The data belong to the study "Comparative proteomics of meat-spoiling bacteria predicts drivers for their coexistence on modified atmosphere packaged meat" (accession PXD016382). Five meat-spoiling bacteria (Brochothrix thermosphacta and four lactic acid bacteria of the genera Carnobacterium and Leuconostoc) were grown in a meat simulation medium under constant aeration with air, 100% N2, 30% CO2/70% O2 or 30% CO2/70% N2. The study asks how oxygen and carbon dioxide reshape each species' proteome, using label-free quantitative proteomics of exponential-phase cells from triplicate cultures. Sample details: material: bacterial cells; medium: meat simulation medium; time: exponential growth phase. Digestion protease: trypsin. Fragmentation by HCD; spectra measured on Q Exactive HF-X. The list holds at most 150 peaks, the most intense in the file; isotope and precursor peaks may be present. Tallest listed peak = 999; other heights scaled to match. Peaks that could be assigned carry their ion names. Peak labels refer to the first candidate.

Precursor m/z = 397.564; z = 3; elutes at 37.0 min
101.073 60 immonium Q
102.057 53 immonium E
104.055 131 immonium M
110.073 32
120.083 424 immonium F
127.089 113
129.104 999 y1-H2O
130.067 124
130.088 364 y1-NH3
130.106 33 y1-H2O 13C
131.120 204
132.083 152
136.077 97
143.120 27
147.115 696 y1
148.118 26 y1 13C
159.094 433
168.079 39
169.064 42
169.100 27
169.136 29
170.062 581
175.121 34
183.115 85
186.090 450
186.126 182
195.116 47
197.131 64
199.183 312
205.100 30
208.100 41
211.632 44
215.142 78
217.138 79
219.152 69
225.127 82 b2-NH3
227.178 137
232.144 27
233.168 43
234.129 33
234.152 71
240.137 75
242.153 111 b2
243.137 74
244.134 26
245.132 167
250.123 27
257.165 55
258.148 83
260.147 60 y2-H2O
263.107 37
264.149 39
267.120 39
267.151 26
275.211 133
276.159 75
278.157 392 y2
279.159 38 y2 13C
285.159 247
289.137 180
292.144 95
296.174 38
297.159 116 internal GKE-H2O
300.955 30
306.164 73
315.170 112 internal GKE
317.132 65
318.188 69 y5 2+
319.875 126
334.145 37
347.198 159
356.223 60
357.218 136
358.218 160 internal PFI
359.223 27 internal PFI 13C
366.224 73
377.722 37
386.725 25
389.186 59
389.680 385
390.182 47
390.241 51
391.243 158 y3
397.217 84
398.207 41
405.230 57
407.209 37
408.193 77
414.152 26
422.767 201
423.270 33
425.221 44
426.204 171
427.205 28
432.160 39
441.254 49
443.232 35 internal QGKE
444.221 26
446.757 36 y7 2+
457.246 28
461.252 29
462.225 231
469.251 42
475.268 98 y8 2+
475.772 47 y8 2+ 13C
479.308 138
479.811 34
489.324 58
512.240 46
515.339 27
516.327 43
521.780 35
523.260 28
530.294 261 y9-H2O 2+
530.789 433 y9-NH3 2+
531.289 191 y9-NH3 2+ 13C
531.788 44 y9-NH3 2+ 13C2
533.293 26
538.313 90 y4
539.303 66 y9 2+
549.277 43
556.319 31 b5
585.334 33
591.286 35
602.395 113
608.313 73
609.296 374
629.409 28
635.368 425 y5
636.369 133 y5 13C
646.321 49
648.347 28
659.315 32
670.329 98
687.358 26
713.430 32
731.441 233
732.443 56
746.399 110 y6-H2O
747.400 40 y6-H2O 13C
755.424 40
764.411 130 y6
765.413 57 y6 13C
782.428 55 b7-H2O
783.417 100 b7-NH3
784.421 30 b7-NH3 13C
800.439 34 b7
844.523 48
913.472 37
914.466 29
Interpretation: IQGKEPFIMK
Match confidence: very high, 99%
PTMs: none
Protein's organism: Carnobacterium divergens
Precursor neutral mass: 1189.670 Da
Order not shown by the fragments: none